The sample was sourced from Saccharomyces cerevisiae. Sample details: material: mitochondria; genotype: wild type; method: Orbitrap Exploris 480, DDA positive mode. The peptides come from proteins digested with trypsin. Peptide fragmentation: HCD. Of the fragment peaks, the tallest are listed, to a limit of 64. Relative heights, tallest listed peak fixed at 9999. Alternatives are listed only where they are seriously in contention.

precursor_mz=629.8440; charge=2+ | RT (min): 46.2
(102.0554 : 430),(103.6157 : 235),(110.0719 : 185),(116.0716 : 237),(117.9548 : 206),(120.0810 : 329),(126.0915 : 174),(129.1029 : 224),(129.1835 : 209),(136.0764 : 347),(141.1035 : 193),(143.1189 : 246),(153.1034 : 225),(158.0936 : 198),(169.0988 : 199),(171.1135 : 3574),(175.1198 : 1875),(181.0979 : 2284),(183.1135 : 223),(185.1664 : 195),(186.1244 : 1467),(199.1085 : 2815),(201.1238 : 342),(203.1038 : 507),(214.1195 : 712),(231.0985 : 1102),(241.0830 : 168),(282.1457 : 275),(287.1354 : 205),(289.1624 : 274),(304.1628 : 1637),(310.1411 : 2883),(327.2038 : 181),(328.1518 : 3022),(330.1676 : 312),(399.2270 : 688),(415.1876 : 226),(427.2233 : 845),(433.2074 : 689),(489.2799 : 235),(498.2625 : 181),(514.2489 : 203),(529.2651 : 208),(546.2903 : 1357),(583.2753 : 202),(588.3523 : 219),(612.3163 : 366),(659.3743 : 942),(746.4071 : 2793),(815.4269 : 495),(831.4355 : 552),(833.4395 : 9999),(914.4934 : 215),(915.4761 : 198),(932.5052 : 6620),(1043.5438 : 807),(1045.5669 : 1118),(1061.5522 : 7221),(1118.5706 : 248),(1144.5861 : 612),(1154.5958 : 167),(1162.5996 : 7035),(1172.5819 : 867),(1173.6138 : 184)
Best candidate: NVLTNEVSNLR
Est. probability: 90%
Mods: none; Calculated mass: 1257.6677 Da; Precursor error: +4.6 ppm; Backbone bonds with an ion: 6 of 10; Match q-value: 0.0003; From protein: Mitochondrial metal transporter 1 (MMT1, Q03218); Location: 461-471; Species: Saccharomyces cerevisiae; Neutral mass: 1257.673 Da; Order not fixed by the main ion series: N1-V2, N5-E6, S8-L10
What each peak is:
102.0554 → imm E
158.0936 → y1-NH3
175.1198 → y1
186.1244 → a2
214.1195 → b2
327.2038 → b3
489.2799 → y4
588.3523 → y5
831.4355 → y7
1045.5669 → y9